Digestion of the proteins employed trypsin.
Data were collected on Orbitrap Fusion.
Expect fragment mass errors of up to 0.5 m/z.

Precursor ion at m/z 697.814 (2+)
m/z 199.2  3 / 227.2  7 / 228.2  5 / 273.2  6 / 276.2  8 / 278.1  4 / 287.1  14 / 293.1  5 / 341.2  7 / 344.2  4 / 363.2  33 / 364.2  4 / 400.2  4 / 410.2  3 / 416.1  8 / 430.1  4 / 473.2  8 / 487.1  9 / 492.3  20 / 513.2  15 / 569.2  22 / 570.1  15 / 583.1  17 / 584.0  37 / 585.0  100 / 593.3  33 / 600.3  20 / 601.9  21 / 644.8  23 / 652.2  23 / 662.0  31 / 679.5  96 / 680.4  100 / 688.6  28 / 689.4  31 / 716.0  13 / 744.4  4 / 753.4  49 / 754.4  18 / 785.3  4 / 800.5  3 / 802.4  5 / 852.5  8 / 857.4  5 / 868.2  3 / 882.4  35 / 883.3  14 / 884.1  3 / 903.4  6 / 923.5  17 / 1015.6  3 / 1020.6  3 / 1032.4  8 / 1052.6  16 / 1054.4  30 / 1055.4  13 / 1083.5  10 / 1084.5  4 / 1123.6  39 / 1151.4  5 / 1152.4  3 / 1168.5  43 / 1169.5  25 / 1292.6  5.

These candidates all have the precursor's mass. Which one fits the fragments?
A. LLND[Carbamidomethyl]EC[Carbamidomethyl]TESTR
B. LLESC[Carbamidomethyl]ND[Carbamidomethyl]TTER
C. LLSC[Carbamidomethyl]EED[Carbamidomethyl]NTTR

LLND[Carbamidomethyl]EC[Carbamidomethyl]TESTR, choice A. b and y ions that find a matching peak: 15 for A, 3 for B and 4 for C.

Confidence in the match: highly likely
Fragment assignments: 199.2 = a2 | 227.2 = b2 | 276.2 = y2 | 341.2 = b3 | 363.2 = y3 | 364.2 = y3 13C | 492.3 = y4 | 513.2 = b4 | 585.0 = y9^2+ | 593.3 = y5 | 753.4 = y6 | 754.4 = y6 13C | 785.3 = b6-NH3 | 802.4 = b6 | 882.4 = y7 | 883.3 = y7 13C | 903.4 = b7 | 1015.6 = b8-NH3 | 1032.4 = b8 | 1054.4 = y8 | 1055.4 = y8 13C | 1151.4 = y9-NH3 | 1152.4 = y9-NH3 13C | 1168.5 = y9 | 1169.5 = y9 13C